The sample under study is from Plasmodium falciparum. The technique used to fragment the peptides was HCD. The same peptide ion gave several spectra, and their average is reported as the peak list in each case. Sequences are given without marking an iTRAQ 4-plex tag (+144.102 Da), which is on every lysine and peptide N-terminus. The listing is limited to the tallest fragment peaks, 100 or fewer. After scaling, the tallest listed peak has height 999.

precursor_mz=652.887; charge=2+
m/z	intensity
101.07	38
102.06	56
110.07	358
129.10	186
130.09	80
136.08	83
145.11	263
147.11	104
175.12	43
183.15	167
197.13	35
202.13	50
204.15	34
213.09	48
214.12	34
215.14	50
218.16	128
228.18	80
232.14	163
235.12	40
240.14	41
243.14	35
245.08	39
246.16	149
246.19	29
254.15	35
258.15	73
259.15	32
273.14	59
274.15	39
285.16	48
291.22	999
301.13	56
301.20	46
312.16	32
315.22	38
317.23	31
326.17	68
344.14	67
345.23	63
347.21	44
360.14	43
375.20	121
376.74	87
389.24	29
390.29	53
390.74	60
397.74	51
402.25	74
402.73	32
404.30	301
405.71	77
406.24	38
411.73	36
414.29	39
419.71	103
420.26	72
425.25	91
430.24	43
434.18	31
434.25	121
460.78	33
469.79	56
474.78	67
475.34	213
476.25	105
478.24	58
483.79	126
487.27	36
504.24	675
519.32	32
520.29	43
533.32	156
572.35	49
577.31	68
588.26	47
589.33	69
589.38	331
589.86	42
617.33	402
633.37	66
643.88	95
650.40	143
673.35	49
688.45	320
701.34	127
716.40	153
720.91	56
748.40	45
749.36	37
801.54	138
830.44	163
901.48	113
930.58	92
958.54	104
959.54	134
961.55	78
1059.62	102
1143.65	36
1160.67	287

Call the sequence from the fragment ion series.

The neutral mass calculated from the precursor m/z 652.887 and charge 2+ is 1303.759 Da.

y ladder as read from the C-terminus, with water plus a proton (19.018) as the base:
y1 291.22: +272.20 = K(+144.10)
y2 404.30: +113.08 = L/I
y3 475.34: +71.04 = A
y4 589.38: +114.04 = N
y5 688.45: +99.07 = V
y6 801.54: +113.09 = L/I
y7 930.58: +129.04 = E
y8 1059.62: +129.04 = E
Going from the last y ion to the whole peptide (MH+): 245.15 = T with the terminal +144.10

b ladder, read from the N-terminal end, beginning with a proton (1.007):
b1 246.16: +245.15 = T with the terminal +144.10
b2 375.20: +129.04 = E
b3 504.24: +129.04 = E
b4 617.33: +113.09 = L/I
b5 716.40: +99.07 = V
b6 830.44: +114.04 = N
b7 901.48: +71.04 = A
From the last b ion up to MH+ less water: 385.28 = a gap consistent with K(+144.10) + L/I

Calculated mass 1303.759 Da; matched peptide TEEIVNALK. These steps cannot tell L from I.

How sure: secure
Labelled peaks:
ion	m/z
immonium E	102.06
intact tag	145.11
VN internal	214.12
EI-CO internal	215.14
a(1)	218.16
EI internal	243.14
b(1)	246.16
VNA internal	285.16
y(1)	291.22
a(2)	347.21
b(2)	375.20
y(2)	404.30
y(3)	475.34
a(3)	476.25
b(3)	504.24
y(4)-NH3	572.35
a(4)	589.33
y(4)	589.38
b(4)	617.33
parent-H2O²⁺	643.88
y(5)	688.45
b(5)	716.40
y(6)	801.54
b(6)	830.44
b(7)	901.48
y(7)	930.58
y(8)	1059.62